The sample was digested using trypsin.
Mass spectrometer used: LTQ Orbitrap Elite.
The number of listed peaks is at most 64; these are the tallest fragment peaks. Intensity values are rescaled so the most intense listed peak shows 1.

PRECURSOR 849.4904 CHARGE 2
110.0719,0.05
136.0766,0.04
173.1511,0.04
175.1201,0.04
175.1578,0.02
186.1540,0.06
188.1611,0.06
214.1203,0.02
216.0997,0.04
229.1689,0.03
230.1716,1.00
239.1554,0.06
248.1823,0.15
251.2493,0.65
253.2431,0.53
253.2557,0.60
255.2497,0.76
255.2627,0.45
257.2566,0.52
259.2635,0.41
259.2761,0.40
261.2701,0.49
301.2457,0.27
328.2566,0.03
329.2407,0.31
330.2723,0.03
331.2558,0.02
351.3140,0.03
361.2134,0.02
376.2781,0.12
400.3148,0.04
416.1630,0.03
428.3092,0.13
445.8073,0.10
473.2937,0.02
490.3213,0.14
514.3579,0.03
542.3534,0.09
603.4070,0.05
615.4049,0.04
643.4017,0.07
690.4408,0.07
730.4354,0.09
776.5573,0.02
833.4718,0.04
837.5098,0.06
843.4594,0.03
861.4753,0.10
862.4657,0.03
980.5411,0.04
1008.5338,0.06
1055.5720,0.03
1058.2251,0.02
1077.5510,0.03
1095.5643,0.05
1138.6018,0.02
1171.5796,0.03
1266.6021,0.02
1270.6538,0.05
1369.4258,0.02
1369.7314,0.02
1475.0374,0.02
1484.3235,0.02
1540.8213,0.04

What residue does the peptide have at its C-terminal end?
That is lysine (K).

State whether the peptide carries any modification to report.
Yes. Modification(s): a TMT 6/10/11-plex tag on the N-terminus and a TMT 6/10/11-plex tag on K11.

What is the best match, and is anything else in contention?
(tmt)-VVNTSMFSINK(tmt)
Match probability: 99%

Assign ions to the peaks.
{"230.1716": "cleaved tag", "301.2457": "a1", "329.2407": "b1", "376.2781": "y1", "400.3148": "a2", "428.3092": "b2", "473.2937": "y2-17", "490.3213": "y2", "514.3579": "a3", "542.3534": "b3", "603.4070": "y3", "615.4049": "a4", "643.4017": "b4", "690.4408": "y4", "730.4354": "b5", "837.5098": "y5", "843.4594": "b6-18", "861.4753": "b6", "1055.5720": "y7", "1369.7314": "y10"}

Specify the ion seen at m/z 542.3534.
That peak, m/z 542.3534, is b3: the first 3 residues (VVN), charge 1+.

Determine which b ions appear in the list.
b1, b2, b3, b4, b5 and b6.

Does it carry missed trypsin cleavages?
No.

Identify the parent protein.
Calpain-5 (MGAL_10B035565, A0A8B6C5I5), residues 351 to 361.